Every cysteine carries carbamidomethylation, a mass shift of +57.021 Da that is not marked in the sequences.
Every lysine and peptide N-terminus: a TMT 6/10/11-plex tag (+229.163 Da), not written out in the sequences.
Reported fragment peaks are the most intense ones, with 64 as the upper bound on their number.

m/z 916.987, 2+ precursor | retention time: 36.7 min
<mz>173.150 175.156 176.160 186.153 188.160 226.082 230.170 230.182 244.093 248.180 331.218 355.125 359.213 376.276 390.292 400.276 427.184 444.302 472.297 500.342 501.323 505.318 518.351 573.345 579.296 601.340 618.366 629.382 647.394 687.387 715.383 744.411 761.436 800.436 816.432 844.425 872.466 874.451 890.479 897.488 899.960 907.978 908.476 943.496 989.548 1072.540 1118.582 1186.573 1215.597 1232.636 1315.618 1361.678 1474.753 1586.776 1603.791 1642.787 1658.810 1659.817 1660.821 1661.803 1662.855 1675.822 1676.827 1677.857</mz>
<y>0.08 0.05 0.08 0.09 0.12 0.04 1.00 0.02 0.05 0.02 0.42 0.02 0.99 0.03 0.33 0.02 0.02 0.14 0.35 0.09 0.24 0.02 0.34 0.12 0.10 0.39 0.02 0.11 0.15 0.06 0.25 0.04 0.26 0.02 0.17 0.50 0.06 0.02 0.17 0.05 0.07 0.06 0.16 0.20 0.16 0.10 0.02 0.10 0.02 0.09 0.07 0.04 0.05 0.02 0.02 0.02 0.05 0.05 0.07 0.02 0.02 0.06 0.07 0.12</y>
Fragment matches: no assignments
Hits: unidentified
Neutral mass: 1831.959 Da

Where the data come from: Taxon: Mus musculus. Conditions of this sample: strain: C57BL/6 background; material: tibialis anterior muscle; health: mixed: healthy and Duchenne muscular dystrophy models; multiplexed genotypes: wild type, mdx, mdx52 (3 mice each); fraction: IEF fraction 39. Cleaved with trypsin. Tandem mass spectra were obtained on Q Exactive by means of HCD fragmentation.